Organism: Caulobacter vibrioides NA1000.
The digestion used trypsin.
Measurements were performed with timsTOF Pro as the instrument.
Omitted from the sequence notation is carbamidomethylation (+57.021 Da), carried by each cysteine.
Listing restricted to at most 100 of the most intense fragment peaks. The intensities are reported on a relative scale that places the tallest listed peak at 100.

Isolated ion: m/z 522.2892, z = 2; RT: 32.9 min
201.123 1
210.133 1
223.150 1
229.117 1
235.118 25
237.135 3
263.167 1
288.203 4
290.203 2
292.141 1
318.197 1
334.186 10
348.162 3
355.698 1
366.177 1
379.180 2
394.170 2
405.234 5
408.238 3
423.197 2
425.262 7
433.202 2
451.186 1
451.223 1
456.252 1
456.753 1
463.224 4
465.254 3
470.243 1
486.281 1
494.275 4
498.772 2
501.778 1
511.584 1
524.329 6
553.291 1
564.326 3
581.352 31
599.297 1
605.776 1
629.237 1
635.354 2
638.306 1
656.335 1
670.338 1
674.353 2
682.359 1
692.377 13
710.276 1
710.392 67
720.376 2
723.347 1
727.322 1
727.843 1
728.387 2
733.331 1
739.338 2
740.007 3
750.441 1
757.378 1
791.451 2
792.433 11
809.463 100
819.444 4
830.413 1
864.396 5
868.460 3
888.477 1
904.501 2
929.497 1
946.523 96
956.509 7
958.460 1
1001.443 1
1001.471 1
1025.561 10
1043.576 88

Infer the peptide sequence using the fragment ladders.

The neutral mass of the precursor (m/z 522.2892, 2+) is 1042.564 Da.

Starting from water plus a proton (19.018), the y series reads from the C-terminus:
y2 288.203: +269.185 = a gap, perhaps L/I + R
y3 425.262: +137.059 = H
y4 524.329: +99.067 = V
y5 581.352: +57.023 = G
y6 710.392: +129.040 = E
y7 809.463: +99.071 = V
y8 946.523: +137.060 = H
Final y -> MH+: 97.05 = P

Reading from the N-terminal end, the b series starts at a proton (1.007):
b2 235.118: +234.111 = a gap, perhaps A + Y, or F + S, or H + P
b3 334.186: +99.068 = V
b4 463.224: +129.038 = E

Result: PHVEGVH[gap 269.185], incomplete where a mass is shown.

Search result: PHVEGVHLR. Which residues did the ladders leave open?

269.185 Da is LR, whose residues add up to 269.185.
Calculated mass 1042.567 Da; observed 1042.564 Da.

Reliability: almost certain
Peak assignments: 288.203 y2+ +LR, 425.262 y3+ +H, 524.329 y4+ +V, 581.352 y5+ +G, 710.392 y6+ +E, 355.698 y6++, 809.463 y7+ +V, 405.234 y7++, 946.523 y8+ +H, 235.118 b2+ +PH, 334.186 b3+ +V, 463.224 b4+ +E, 408.238 y3-NH3+, 564.326 y5-NH3+, 692.377 y6-H2O+, 791.451 y7-H2O+, 792.433 y7-NH3+, 929.497 y8-NH3+, 465.254 y8-NH3++, 1043.576 precursor+, 201.123 VE-CO internal, 229.117 VE internal, 237.135 HV internal, 366.177 HVE internal, 423.197 HVEG internal